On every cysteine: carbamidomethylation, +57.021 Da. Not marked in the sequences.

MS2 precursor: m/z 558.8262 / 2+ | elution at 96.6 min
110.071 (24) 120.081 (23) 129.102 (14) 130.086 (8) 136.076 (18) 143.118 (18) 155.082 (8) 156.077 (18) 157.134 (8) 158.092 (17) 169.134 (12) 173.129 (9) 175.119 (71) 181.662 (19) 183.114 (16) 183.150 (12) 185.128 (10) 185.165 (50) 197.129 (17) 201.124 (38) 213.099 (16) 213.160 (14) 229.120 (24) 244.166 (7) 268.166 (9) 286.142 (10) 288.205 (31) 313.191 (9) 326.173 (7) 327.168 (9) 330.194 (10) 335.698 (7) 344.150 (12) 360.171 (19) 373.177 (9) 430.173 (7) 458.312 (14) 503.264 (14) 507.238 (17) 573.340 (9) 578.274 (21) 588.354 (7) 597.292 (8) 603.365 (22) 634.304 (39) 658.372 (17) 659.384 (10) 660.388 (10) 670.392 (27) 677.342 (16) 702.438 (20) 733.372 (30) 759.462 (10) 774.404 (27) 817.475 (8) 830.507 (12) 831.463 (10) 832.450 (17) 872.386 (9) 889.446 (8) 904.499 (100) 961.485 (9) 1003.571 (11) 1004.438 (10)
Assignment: IVSDVAMILR
Certainty: secure
PTMs: none; Calculated monoisotopic mass: 1115.6373 Da; Matched intensity: 32%; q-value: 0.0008; Protein's organism: Mycobacterium tuberculosis; Residues the ladder does not order: A6-I8
Fragment annotation: 175.119: y1 | 288.205: y2 | 603.365: y5 | 702.438: y6 | 817.475: y7 | 904.499: y8 | 1003.571: y9 | 213.160: b2 | 158.092: y1-NH3 | 185.165: a2 | 286.142: int. DVA | 373.177: int. SDVA
Probably mixed in: EYHELEAMPDLVAR, charge 3, m/z 558.27; its peaks: 430.173: b3 | 458.312: y4 | 573.340: y5 | 670.392: y6 | 872.386: b7

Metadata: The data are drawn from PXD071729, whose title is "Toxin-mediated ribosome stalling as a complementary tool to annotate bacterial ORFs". The sample originates from Mycobacterium tuberculosis H37Rv. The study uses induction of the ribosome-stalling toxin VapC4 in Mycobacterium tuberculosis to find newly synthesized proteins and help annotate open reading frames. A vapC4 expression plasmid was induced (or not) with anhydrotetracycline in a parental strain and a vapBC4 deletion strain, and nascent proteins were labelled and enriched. Digestion: trypsin. Measured on Orbitrap Eclipse.